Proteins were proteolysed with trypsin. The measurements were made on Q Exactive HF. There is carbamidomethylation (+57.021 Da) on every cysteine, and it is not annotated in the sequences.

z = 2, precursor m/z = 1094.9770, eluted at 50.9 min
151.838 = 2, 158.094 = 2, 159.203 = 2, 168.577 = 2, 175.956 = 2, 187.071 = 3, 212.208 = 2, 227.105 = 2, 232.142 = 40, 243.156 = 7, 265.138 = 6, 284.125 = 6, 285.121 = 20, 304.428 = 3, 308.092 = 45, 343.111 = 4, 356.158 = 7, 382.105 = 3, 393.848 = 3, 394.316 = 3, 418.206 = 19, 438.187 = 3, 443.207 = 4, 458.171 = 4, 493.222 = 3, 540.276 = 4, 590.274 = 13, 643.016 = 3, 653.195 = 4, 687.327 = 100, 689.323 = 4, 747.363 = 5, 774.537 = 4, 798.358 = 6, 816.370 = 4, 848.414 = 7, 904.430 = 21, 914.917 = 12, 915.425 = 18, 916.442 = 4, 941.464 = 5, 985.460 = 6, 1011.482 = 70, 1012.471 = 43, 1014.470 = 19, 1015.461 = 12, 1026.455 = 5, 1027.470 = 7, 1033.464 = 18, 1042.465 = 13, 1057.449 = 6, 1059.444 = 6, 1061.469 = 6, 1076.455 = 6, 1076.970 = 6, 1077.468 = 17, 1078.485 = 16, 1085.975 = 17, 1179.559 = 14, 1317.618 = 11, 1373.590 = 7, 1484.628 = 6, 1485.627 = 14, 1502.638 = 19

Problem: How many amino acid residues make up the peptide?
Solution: It has 20 residues.

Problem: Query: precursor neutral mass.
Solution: Taking the proton mass 1.00728 off the m/z and then multiplying by 2 gives 2187.939 Da.

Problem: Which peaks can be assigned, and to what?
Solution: 285.121 -> y2, 356.158 -> y3, 493.222 -> y4, 590.274 -> y5, 687.327 -> y6, 816.370 -> y7, 915.425 -> y8, 1078.485 -> y9, 1179.559 -> y10, 914.917 -> y17²⁺, 458.171 -> b4, 1373.590 -> b13, 1502.638 -> b14, 798.358 -> y7-H2O, 343.111 -> b3-H2O, 1484.628 -> b14-H2O, 1085.975 -> p-H2O²⁺, 284.125 -> int. PEG

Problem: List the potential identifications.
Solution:
* EACPEGSAAHTYVEPPHAHE: 0.99

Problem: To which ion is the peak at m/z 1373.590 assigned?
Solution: m/z 1373.590 is labelled b13, which refers to the first 13 residues (EACPEGSAAHTYV), charge 1+.

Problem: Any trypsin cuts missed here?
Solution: It has none.

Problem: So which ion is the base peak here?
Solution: The identity of the m/z 687.327 peak is y6: the last 6 residues (PPHAHE), charge 1+.